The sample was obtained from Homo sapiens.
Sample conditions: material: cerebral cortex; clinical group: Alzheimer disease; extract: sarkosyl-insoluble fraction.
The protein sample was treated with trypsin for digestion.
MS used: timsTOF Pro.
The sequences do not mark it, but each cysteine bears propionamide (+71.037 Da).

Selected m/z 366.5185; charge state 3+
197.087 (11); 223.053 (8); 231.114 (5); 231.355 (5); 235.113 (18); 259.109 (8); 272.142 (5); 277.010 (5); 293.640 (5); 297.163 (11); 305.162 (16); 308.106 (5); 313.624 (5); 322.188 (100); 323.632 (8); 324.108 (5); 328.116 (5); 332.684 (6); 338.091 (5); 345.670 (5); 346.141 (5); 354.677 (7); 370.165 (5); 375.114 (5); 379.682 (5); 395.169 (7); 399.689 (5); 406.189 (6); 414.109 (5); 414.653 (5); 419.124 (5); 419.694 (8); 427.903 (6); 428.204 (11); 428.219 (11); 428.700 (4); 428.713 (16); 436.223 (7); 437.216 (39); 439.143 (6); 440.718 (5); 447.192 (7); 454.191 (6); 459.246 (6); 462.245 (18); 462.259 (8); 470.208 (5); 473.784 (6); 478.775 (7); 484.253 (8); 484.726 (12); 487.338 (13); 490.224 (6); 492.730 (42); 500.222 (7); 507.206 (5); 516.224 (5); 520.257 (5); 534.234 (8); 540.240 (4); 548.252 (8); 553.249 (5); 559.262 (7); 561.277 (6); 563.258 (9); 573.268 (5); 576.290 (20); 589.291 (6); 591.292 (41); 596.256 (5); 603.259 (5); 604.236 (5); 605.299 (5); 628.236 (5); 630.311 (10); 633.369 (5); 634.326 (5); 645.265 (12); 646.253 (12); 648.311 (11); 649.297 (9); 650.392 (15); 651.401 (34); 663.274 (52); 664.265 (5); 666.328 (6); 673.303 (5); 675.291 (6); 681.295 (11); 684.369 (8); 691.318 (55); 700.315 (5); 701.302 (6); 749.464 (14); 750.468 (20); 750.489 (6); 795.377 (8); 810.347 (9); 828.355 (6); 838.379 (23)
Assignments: 297.163 [y4^2+]; 305.162 [y2-NH3]; 322.188 [y2]; 345.670 [y5-H2O^2+]; 354.677 [y5^2+]; 379.682 [b6-H2O^2+]; 419.694 [y6-NH3^2+]; 428.204 [y6^2+]; 437.216 [y3]; 492.730 [y7^2+]; 534.234 [internal FDRD]; 548.252 [internal EFDR]; 576.290 [y4-NH3]; 691.318 [y5-NH3]; 838.379 [y6-NH3]
Possible identities: {"LEFDRDFR": "firm"}
PTMs: none | Precursor mass error: +3.2 ppm | Bond coverage: 6 of 7 | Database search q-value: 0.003 | Observed mass: 1096.534 Da | Specificity: one end was not made by the enzyme | Order taken from the database: F7-R8